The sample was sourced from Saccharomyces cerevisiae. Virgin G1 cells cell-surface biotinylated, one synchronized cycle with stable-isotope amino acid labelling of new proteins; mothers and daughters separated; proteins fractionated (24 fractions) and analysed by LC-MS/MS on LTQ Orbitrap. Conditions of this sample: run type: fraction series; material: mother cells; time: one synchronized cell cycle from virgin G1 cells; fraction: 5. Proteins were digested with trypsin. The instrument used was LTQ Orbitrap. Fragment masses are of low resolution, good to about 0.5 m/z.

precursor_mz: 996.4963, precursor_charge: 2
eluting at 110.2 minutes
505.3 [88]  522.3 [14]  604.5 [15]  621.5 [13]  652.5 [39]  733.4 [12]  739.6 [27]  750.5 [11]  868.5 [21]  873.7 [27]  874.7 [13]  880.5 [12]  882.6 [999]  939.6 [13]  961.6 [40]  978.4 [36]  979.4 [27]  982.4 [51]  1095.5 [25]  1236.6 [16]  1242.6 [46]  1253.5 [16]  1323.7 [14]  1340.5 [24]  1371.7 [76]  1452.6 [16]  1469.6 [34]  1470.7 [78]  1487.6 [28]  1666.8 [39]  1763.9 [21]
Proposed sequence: NNPPVVEFINESFPNFK
ID confidence: 99%
PTMs: none
Elemental formula: C93H134N22O27
Calculated mass: 1990.9789 Da
Precursor error: -0.4 ppm
Intensity explained: 84%
Protein: Nucleotide exchange factor SIL1 (SIL1, Q08199)
Position in protein: 206-222
Protein's organism: Saccharomyces cerevisiae
Fragment ions:
882.6: y15 2+
505.3: y4 or b5-NH3
1371.7: y11
982.4: y8
1242.6: y10
652.5: y5
1666.8: y14
1469.6: b13-H2O
1487.6: b13
873.7: y15-H2O 2+
1095.5: y9
1340.5: b12
868.5: y7
1763.9: y15
1253.5: b11
1236.6: b11-NH3
522.3: b5
1323.7: b12-NH3
733.4: b7-NH3